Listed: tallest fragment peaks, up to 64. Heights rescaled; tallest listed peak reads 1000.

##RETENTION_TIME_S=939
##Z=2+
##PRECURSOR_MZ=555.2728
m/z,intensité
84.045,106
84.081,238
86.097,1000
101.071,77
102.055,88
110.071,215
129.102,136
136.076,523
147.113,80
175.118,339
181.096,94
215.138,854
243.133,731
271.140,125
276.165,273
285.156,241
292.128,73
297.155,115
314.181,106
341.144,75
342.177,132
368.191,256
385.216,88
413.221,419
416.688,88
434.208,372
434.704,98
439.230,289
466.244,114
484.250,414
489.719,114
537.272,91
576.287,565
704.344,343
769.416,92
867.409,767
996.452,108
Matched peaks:
| m/z | ion |
|---|---|
| 175.118 | y1 |
| 276.165 | y2 |
| 413.221 | y3 |
| 576.287 | y4 |
| 704.344 | y5 |
| 867.409 | y6 |
| 434.208 | y6²⁺ |
| 996.452 | y7 |
| 243.133 | b2 |
| 489.719 | y7-H2O²⁺ |
| 215.138 | a2 |
| 292.128 | int(YQ) |
| 84.045 | imm(E-H2O) |
| 86.097 | imm(L/I) |
| 101.071 | imm(Q) |
| 102.055 | imm(E) |
| 110.071 | imm(H) |
| 136.076 | imm(Y) |
Peptide call: LEYQYHTR
How sure: 99%
PTMs: none; Formula: C50H72N14O15; Calculated mass: 1108.5302 Da; Mass error: +0.8 ppm; Bond coverage: 7 of 7; Residues whose order the peaks leave open: none

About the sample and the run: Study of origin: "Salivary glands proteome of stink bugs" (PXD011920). enzyme=trypsin. Tandem mass spectra were obtained on Q Exactive Plus.